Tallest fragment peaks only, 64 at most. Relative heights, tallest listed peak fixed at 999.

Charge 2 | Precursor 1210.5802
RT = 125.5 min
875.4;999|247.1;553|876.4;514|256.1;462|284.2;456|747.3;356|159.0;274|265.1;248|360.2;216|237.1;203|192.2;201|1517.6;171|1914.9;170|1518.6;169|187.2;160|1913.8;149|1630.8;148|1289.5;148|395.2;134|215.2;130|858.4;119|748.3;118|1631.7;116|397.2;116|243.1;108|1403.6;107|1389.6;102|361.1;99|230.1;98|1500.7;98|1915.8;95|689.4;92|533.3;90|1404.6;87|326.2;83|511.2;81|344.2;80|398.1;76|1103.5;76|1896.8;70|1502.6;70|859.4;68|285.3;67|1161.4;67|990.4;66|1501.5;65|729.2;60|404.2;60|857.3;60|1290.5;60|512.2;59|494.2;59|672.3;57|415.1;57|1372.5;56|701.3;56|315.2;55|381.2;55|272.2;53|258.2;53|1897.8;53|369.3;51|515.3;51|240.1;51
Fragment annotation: y4 (404.2); y5 +E (533.3); y6 +R (689.4); y7 +W (875.4); y8 +D (990.4); y11 +GEL (1289.5); y12 +N (1403.6); y13 +N (1517.6); y14 +L (1630.8); y16 +PW (1913.8); b2 +YT (265.1); y2-H2O (258.2); y5-H2O (515.3); y6-NH3 (672.3); y7-H2O (857.3); y7-NH3 (858.4); y13-NH3 (1500.7); y16-NH3 (1896.8); b2-H2O (247.1); b3-H2O (360.2); a2 (237.1); immonium W (159.0); y7-NH3 iso1 (859.4); y7 iso1 (876.4); y11 iso1 (1290.5); y12 iso1 (1404.6); y13-NH3 iso1 (1501.5); y13 iso1 (1518.6); y14 iso1 (1631.7); y16-NH3 iso1 (1897.8); y16 iso1 (1914.9)
ID: YTLEPWLNNGELDWREGAEK
Confidence: 0.99
PTMs: none | Formula: C109H158N28O35 | Calculated monoisotopic mass: 2419.1444 Da | Error: +0.6 ppm | Matched intensity: 58% | Bond coverage: 11 of 19 | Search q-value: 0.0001 | Source protein: Phosphogluconate dehydratase (edd, P0ADF7) | Location: 381-400 | Taxon: Escherichia coli

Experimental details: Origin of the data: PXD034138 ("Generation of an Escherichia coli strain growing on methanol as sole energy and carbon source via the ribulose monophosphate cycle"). Species sampled: Escherichia coli. Experimental condition: material: cells. The digesting enzyme was trypsin. Data were collected on Orbitrap Fusion Lumos. Fragment m/z values are accurate only to about 0.5.